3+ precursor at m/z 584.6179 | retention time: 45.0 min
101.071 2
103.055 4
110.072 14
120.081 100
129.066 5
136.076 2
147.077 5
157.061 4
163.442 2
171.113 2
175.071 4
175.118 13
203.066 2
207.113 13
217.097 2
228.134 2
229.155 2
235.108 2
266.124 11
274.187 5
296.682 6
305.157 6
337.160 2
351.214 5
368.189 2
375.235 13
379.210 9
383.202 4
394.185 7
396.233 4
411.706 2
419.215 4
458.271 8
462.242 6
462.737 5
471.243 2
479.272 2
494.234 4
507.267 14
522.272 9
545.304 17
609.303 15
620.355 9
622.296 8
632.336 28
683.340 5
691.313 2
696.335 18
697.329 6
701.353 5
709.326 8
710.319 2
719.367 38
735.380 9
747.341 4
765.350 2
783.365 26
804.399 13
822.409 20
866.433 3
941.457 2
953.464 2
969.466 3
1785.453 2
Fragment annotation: 175.118 [y1], 274.187 [y2], 375.235 [y3], 522.272 [y4], 609.303 [y5], 305.157 [y5 2+], 696.335 [y6], 783.365 [y7], 171.113 [b2], 379.210 [b4], 507.267 [b5], 620.355 [b6], 735.380 [b7], 368.189 [b7 2+], 822.409 [b8], 411.706 [b8 2+], 969.466 [b9], 458.271 [y4-CH4SO], 545.304 [y5-CH4SO], 632.336 [y6-CH4SO], 719.367 [y7-CH4SO], 765.350 [y7-H2O], 866.433 [y8-CH4SO], 953.464 [y9-CH4SO], 747.341 [y13-NH3 2+], 804.399 [b8-H2O], 351.214 [a4], 479.272 [a5], 129.066 [GA internal], 147.077 [SS-CO internal], 157.061 [SS-H2O internal], 175.071 [SS internal], 203.066 [DS internal], 207.113 [SF-CO internal], 217.097 [SF-H2O internal], 235.108 [SF internal], 266.124 [HQ internal], 337.160 [AHQ internal], 394.185 [GAHQ internal], 494.234 [HQLD internal], 101.071 [imm(Q)], 110.072 [imm(H)], 120.081 [imm(F)]
What it could be:
#1 LGAHQLDSFSSSM[Oxidation]TVR (confidence 0.99)
Mass error: +0.6 ppm; Intensity explained: 85%; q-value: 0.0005; Precursor neutral mass: 1750.832 Da

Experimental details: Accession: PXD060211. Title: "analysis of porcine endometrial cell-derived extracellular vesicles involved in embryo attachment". Sample origin: Sus scrofa domesticus. The peptides result from digestion with trypsin. The measurements were made on Q Exactive.